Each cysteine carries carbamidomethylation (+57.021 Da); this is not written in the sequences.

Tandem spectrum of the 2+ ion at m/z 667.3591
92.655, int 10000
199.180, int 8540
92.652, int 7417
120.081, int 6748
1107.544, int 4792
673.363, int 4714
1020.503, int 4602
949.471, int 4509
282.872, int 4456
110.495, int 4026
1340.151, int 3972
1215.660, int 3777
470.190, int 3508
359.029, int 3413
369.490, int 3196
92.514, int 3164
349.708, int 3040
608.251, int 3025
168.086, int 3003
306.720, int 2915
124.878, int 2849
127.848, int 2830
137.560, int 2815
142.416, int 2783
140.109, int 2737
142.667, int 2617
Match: LISAFENGDIVR (confidence 90%)
Modifications: none
Chemical formula: C59H96N16O19
Intensity explained: 31%
Bonds covered: 4 of 11
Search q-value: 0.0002
Protein's organism: Sparus aurata
Measured neutral mass: 1332.704 Da
Order taken from the database: F5-E6, N7-R12
Explained peaks: [(673.363, "y6"), (949.471, "y8"), (1020.503, "y9"), (1107.544, "y10"), (199.180, "a2"), (120.081, "F immonium")]

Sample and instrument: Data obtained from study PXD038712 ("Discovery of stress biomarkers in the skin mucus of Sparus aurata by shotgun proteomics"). Origin (species): Sparus aurata. Conditions of this sample: material: skin mucus; treatment: hypoxia. Digestion was done with trypsin. Note that the instrument was Q Exactive.